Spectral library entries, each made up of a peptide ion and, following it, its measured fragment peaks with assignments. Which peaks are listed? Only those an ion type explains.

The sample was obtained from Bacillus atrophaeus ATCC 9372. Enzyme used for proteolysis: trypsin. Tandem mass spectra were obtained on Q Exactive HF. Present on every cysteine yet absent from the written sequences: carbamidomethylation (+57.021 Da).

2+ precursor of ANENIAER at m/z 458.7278
mz 84.045 intens 138 <immonium E-H2O>; mz 86.097 intens 355 <immonium L/I>; mz 87.056 intens 201 <immonium N>; mz 102.055 intens 105 <immonium E>; mz 112.087 intens 154 <immonium R-NH3>; mz 157.108 intens 102 <y1-H2O>;
mz 158.092 intens 204 <a2>; mz 169.060 intens 406 <b2-NH3>; mz 175.119 intens 999 <y1>; mz 186.087 intens 622 <b2>; mz 298.102 intens 111 <b3-NH3>; mz 304.160 intens 189 <y2>;
mz 315.129 intens 105 <b3>; mz 375.198 intens 941 <y3>; mz 488.285 intens 527 <y4>; mz 585.300 intens 90 <y5-NH3>; mz 602.326 intens 551 <y5>; mz 731.368 intens 451 <y6>
Confidence: confident, 99%

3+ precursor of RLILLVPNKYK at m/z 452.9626
mz 129.102 intens 360 <y1-H2O>; mz 130.086 intens 79 <y1-NH3>; mz 136.075 intens 139 <immonium Y>; mz 147.113 intens 97 <y1>; mz 212.104 intens 91 <internal-PN>; mz 325.187 intens 167 <y5²⁺>;
mz 340.195 intens 112 <internal-PNK>; mz 383.279 intens 92 <b3>; mz 496.361 intens 551 <b4>; mz 503.258 intens 163 <internal-PNKY>; mz 581.447 intens 281 <a5>; mz 609.441 intens 999 <b5>;
mz 649.366 intens 807 <y5>; mz 708.512 intens 115 <b6>
Confidence: confident, 99%